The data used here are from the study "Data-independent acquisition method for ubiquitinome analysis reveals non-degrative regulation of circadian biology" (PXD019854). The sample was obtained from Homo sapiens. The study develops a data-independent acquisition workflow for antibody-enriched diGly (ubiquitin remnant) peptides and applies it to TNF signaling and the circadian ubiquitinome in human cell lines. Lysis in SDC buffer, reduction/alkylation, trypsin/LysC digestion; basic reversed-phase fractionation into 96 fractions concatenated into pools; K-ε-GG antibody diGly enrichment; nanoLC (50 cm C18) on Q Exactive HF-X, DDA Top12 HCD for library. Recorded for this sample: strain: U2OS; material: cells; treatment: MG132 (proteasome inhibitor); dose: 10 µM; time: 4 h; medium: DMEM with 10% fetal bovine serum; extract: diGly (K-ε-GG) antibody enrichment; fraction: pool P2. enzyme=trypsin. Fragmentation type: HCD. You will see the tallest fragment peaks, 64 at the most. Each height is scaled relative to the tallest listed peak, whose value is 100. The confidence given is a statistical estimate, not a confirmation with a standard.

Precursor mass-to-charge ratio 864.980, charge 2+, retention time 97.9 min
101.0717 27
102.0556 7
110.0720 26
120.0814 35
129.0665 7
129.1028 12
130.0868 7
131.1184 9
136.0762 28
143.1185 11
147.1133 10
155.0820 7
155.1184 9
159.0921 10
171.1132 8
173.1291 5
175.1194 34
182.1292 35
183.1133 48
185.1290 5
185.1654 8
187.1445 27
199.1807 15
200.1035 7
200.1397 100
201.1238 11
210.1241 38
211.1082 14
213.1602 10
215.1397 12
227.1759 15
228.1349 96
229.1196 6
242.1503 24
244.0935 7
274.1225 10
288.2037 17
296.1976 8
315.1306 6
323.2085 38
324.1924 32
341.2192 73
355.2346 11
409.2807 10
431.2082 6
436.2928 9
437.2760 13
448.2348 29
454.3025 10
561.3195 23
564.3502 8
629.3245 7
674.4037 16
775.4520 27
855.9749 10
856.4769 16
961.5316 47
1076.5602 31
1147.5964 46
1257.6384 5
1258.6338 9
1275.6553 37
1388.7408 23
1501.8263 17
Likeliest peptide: QVLLQADWTLLC(cam)LR (prob. 0.99)
Mods: carbamidomethylation on C12
Elemental formula: C78H129N21O21S
Theoretical neutral mass: 1727.9393 Da
Intensity explained: 76%
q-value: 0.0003
Protein: Zinc finger protein 579 (ZNF579, Q8NAF0)
Protein's organism: Homo sapiens
Peaks accounted for: y1 175.12, y2 288.20, y3 448.23, y4 561.32, y5 674.40, y6 775.45, y7 961.53, y8 1076.56, y9 1147.60, y10 1275.66, y11 1388.74, y12 1501.83, b2 228.13, b3 341.22, b4 454.30, y3-NH3 431.21, y10-H2O 1257.64, y10-NH3 1258.63, y10-H2O^2+ 629.32, b2-H2O 210.12, b2-NH3 211.11, b3-H2O 323.21, b3-NH3 324.19, b4-H2O 436.29, b4-NH3 437.28, b5-H2O 564.35, a1 101.07, a2 200.14, precursor-H2O^2+ 855.97, int(VL-CO) 185.17, int(TL-CO) 187.14, int(LL-CO) 199.18, int(QA) 200.10, int(VL) 213.16, int(TL) 215.14, int(LL) 227.18, int(LQ) 242.15, int(LC(cam)) 274.12, int(QAD) 315.13, int(LLQ) 355.23, W immonium 159.09, precursor-H2O^2+ iso1 856.48